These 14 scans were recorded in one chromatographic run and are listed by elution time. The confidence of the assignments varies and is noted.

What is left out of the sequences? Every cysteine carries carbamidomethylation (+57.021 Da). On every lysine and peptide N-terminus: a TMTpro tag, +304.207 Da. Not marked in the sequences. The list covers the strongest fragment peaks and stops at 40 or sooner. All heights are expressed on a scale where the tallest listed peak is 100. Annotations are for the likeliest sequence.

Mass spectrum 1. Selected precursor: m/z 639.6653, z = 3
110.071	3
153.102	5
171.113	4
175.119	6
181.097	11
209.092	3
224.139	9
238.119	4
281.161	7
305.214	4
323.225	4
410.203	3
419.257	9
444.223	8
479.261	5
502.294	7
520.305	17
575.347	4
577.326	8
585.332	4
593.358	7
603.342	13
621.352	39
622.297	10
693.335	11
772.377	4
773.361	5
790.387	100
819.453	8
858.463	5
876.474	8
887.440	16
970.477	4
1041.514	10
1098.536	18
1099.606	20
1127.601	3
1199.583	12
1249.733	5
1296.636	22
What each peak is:
  153.10 int. T(-h2o)P-CO
  175.12 y1
  181.10 int. T(-h2o)P
  305.21 cleaved tag
  410.20 int. PTGAT(-h2o)
  419.26 b1
  444.22 y9^2
  502.29 b2-H2O
  520.31 b2
  593.36 a3
  603.34 b3-H2O
  621.35 b3
  622.30 y6
  693.34 y7
  772.38 y8-H2O
  773.36 y8-NH3
  790.39 y8
  819.45 b5
  858.46 b6-H2O
  876.47 b6
  887.44 y9
  970.48 y10
  1041.51 y11
  1098.54 y12
  1099.61 a9
  1127.60 b9
  1199.58 y13
  1296.64 y14
Match: NTTPTGAT(-h2o)PPAGMASTR (highly likely, 90%)
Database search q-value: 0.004 | Source protein: Microtubule-associated protein 4 (Map4, Q5M7W5) | Residues the ladder does not order: G12-T16

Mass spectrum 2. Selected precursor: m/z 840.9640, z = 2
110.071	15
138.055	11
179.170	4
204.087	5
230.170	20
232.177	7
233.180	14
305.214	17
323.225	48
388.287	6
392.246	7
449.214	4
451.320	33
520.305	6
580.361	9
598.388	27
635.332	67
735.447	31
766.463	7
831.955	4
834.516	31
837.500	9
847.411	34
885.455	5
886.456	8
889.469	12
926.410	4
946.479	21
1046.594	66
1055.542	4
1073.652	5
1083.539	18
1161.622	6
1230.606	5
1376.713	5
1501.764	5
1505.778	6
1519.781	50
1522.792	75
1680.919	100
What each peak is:
  110.07 H immonium
  305.21 cleaved tag
  392.25 b1
  449.21 int. PDVH
  451.32 y1
  520.31 b2
  598.39 y2
  635.33 b3
  735.45 y3
  831.96 precursor-H2O^2
  834.52 y4
  847.41 b5
  946.48 b6
  1046.59 y6
  1055.54 a7
  1083.54 b7
  1161.62 y7
  1230.61 b8
  1680.92 precursor
Match: SQDPDVHFK (almost certain, 99%)
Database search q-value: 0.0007 | Source protein: Clathrin heavy chain 1 (Cltc, P11442) | Residues the ladder does not order: P4-D5

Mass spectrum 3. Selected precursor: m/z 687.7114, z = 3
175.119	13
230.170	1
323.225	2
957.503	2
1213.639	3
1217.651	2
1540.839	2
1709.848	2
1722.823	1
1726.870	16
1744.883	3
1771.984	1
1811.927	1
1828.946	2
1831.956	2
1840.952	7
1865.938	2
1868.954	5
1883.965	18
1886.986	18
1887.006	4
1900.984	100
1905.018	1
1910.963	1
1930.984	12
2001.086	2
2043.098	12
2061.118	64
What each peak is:
  175.12 y1
  957.50 y8
  1771.98 b10
  1887.01 b11
  2061.12 precursor
Match: SEKEQLQALNDR with a sodium ion in place of a proton (+21.982 Da); the site is not settled (about even, 40%); anything else (about even, 60%)

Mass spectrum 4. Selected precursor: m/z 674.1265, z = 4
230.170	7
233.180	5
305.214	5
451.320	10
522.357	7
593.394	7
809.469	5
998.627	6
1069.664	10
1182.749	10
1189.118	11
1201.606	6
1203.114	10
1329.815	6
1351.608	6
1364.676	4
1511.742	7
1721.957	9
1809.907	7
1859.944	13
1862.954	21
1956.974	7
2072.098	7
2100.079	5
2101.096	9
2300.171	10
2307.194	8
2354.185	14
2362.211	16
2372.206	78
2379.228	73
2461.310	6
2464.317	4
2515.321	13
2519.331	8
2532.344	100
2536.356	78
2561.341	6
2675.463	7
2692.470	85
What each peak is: no assignments
Match: unknown

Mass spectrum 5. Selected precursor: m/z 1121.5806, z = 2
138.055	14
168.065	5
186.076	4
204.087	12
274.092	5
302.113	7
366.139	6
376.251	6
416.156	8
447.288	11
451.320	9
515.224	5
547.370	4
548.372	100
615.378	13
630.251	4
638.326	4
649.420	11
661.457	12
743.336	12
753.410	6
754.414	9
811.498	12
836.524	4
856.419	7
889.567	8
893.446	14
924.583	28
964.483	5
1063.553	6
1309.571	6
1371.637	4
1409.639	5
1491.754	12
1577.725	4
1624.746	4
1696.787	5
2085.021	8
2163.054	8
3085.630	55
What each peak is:
  638.33 y6
  893.45 y9
  964.48 y10
  1063.55 y11
  1624.75 y16
Match: LTVTSEEDVAPASPGPPDR (highly likely, 90%)
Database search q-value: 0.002 | Source protein: Inositol-trisphosphate 3-kinase A (Itpka, P17105) | Residues the ladder does not order: L1-V3, T4-D8, P11-S13, P14-R19

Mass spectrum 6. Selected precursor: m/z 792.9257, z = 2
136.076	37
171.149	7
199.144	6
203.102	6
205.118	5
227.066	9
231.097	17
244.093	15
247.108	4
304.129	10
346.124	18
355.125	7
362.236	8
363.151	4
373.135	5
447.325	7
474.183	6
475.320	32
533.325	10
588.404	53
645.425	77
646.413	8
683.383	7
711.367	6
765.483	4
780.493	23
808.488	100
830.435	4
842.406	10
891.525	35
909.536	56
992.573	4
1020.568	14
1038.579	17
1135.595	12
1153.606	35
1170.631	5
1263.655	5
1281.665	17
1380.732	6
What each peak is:
  136.08 Y immonium
  171.15 int. VV-CO
  199.14 int. VV
  203.10 int. TE-CO
  205.12 y2
  231.10 int. TE
  244.09 int. DQ
  346.12 int. TED
  355.13 int. EDQ-H2O
  362.24 b1
  373.14 int. EDQ
  447.33 a2
  474.18 int. TEDQ
  475.32 b2
  588.40 b3
  645.43 b4
  780.49 a5
  808.49 b5
  891.53 b6-H2O
  909.54 b6
  1020.57 b7-H2O
  1038.58 b7
  1135.60 b8-H2O
  1153.61 b8
  1263.66 b9-H2O
  1281.67 b9
  1380.73 b10
Match: GILGYTEDQVVS (almost certain, 99%)
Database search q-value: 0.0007 | Residues the ladder does not order: V11-S12

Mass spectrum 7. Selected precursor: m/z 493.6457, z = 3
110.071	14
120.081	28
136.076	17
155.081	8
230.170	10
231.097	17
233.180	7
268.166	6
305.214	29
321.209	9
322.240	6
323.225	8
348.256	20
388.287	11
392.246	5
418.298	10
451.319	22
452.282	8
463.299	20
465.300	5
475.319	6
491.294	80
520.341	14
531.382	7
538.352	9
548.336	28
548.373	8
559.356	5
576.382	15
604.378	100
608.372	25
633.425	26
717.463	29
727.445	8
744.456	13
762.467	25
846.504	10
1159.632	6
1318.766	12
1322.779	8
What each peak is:
  305.21 cleaved tag
  451.32 y1
  463.30 a1
  491.29 b1
  520.34 y2
  576.38 a2
  604.38 b2
  633.43 y3
  717.46 b3
  744.46 y4-H2O
  762.47 y4
  846.50 b4
Match: WLLELS(-h2o)K (highly likely, 85%); anything else (less likely, 15%)
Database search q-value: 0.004 | Source protein: Glycogen debranching enzyme (Agl, A6HVA9) | Residues the ladder does not order: none

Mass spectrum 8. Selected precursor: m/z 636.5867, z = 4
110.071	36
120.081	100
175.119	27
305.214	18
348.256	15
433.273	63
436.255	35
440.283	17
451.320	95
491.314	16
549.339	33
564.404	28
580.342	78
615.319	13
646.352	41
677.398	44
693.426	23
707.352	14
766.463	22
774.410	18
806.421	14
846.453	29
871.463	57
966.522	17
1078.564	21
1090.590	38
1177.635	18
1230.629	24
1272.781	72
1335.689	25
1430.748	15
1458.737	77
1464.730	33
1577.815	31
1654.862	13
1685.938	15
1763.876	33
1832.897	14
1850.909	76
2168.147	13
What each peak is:
  120.08 F immonium
  175.12 y1
  305.21 cleaved tag
  433.27 b1
  580.34 b2
  646.35 y6
  693.43 b3
  774.41 y7
  871.46 y8
  966.52 b6
  1230.63 b8
  1430.75 a10
  1458.74 b10
  1464.73 y13
  1577.82 y14
  1654.86 b12-H2O
  1763.88 y16
  1832.90 y17-H2O
  1850.91 y17
Match: QFLSGELEVELTPQGTLAER with a sodium ion in place of a proton (+21.982 Da) (unlocalised) (highly likely, 90%)
Source protein: Succinyl-CoA:3-ketoacid coenzyme A transferase 1, mitochondrial (Oxct1, B2GV06)

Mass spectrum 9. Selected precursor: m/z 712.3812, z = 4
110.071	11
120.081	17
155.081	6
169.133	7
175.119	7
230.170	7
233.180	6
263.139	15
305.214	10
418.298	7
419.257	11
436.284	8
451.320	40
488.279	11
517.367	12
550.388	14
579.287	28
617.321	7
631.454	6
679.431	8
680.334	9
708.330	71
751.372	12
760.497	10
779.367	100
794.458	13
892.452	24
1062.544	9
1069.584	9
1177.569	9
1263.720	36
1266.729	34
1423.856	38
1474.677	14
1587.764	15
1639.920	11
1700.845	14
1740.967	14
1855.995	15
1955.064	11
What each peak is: no assignments
Match: no peptide assigned

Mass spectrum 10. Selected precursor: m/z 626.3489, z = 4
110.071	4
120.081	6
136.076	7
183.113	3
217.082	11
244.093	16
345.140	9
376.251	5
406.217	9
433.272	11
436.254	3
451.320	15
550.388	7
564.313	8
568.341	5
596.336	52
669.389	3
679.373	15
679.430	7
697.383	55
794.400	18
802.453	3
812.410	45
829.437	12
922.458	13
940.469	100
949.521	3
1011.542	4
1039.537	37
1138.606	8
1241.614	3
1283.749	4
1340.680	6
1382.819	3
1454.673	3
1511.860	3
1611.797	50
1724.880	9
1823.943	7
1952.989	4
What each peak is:
  436.25 b1
  451.32 y1
  550.39 y2
  564.31 b2
  679.43 y3
  1241.61 b8
  1340.68 b9
  1511.86 y11
  1611.80 b12
  1724.88 b13
  1823.94 b14
  1952.99 b15
Match: MQINAEEVVVGDLVEVK and a sodium ion in place of a proton (+21.982 Da), position not fixed by the fragments (highly likely, 90%)
Source protein: Sodium/potassium-transporting ATPase subunit alpha-2 (Atp1a2, P06686)

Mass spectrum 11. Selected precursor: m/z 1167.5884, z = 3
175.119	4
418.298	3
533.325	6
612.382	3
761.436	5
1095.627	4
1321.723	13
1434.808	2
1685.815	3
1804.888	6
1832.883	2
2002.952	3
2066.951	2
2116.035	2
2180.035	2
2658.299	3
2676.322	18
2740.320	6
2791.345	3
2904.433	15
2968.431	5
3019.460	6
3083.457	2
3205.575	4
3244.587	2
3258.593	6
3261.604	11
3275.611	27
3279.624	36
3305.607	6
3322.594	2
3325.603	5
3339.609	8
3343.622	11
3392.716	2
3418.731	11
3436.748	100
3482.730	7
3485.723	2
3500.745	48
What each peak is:
  175.12 y1
  418.30 b1
  533.33 b2
  612.38 y5
  761.44 b4
  1095.63 y9
  1321.72 y11
  1434.81 y12
  1685.82 b13
  1804.89 a14
  1832.88 b14
  2002.95 b16-CH4SO
  2066.95 b16
  2116.04 b17-CH4SO
  2180.04 b17
  2676.32 y24-CH4SO
  2740.32 y24
  2791.35 y25-CH4SO
  2904.43 y26-CH4SO
  2968.43 y26
  3019.46 y27-CH4SO
  3083.46 y27
  3500.75 precursor
Match: LDLDNSGSLSVEEFM(ox)SLPELQQNPLVQR plus a sodium ion in place of a proton (+21.982 Da), site not determined (about even, 40%); anything else (about even, 60%)

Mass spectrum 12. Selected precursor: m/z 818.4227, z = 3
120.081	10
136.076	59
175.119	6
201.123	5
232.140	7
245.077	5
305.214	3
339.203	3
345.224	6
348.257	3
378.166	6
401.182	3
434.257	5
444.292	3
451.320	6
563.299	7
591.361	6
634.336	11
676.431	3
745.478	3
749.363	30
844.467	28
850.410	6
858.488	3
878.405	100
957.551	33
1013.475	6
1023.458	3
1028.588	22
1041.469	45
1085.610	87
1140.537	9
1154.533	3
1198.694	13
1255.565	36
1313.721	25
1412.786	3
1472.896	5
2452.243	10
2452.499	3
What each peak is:
  120.08 F immonium
  136.08 Y immonium
  175.12 y1
  232.14 y2
  245.08 int. DE
  305.21 cleaved tag
  345.22 y3
  378.17 int. YVD
  401.18 int. N(-nh3)GVF
  434.26 b1
  444.29 y4
  563.30 b2
  591.36 y5
  634.34 b3
  749.36 b4
  844.47 y8
  850.41 a5
  878.41 b5
  957.55 y9
  1013.48 a6
  1023.46 b6-H2O
  1028.59 y10
  1041.47 b6
  1085.61 y11
  1140.54 b7
  1198.69 y12
  1255.57 b8
  1313.72 y13
  1412.79 y14
Match: EEADEYVDIGALN(-nh3)GVFVLGR (more likely than not, 70%); anything else (less likely, 30%)

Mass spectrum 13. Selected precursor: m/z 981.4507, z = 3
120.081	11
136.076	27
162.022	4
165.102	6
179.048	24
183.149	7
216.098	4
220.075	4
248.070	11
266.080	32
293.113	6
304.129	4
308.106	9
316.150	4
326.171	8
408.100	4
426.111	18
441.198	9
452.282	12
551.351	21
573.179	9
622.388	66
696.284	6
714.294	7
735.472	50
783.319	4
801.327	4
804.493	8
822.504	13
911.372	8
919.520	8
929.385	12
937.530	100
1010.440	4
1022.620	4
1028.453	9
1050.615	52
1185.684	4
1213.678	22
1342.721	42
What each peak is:
  120.08 F immonium
  136.08 Y immonium
  179.05 y1
  216.10 int. SQ
  248.07 y2-H2O
  266.08 y2
  293.11 int. YE
  308.11 int. FC
  316.15 int. ISD
  326.17 int. PID
  408.10 y3-H2O
  426.11 y3
  441.20 int. PIDD
  452.28 b1
  551.35 b2
  573.18 y4
  622.39 b3
  735.47 b4
  804.49 b5-H2O
  822.50 b5
  919.52 b6-H2O
  937.53 b6
  1022.62 a7
  1050.62 b7
  1185.68 a8
  1213.68 b8
  1342.72 b9
Match: FVAISDLYEPIDDGSESQVFCSC (almost certain, 99%)
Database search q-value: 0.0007 | Source protein: Rab GDP dissociation inhibitor alpha (Gdi1, P50398) | Residues the ladder does not order: P10-V19

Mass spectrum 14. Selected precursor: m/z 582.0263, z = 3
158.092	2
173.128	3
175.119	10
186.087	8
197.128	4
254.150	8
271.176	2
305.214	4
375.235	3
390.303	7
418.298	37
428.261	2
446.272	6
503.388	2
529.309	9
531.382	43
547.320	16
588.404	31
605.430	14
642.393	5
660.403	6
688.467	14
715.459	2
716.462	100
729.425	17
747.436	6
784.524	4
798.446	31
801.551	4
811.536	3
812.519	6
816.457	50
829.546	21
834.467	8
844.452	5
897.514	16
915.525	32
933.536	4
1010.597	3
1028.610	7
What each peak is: no assignments
Match: no reliable match

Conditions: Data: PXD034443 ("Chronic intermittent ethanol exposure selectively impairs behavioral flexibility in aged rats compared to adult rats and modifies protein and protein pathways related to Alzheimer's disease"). The biological material was derived from Rattus norvegicus. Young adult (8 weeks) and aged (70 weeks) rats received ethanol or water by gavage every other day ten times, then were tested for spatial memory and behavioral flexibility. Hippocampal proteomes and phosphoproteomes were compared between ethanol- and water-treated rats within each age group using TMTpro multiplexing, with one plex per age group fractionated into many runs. Sample details: material: hippocampus; time: aged (70 weeks old at start); tmt mix: ethanol gavage and water gavage rats; fraction: 21. Proteins were cut into peptides with trypsin. Tandem mass spectra were obtained on Q Exactive HF.